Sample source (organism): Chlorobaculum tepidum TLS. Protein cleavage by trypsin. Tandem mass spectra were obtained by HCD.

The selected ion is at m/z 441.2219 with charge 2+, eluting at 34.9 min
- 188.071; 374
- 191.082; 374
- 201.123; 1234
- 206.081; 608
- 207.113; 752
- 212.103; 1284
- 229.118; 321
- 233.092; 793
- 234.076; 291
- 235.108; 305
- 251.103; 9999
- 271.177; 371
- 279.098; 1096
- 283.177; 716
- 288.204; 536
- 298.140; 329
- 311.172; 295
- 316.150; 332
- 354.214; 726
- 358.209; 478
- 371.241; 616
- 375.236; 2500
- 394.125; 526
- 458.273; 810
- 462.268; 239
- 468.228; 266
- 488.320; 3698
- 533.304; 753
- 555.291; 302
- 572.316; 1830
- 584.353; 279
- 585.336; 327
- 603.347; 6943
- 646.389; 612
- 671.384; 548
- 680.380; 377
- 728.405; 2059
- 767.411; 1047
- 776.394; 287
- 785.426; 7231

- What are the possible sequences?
  DYDISIR (0.99)

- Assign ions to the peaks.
  288.204 -> y2+, 375.236 -> y3+, 488.320 -> y4+, 603.347 -> y5+, 279.098 -> b2+, 394.125 -> b3+, 271.177 -> y2-NH3+, 358.209 -> y3-NH3+, 585.336 -> y5-H2O+, 251.103 -> a2+, 201.123 -> int. IS, 229.118 -> int. DI, 298.140 -> int. DIS-H2O, 316.150 -> int. DIS

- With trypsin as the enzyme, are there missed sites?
  No missed sites.

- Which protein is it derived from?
  Heterodisulfide reductase, subunit C/succinate dehydrogenase, subunit C (CT1245, Q8KD12), residues 231 to 237.

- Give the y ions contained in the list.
  y2, y3, y4 and y5.

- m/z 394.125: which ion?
  For m/z 394.125, the assignment is b3+: the first 3 residues (DYD), charge 1+.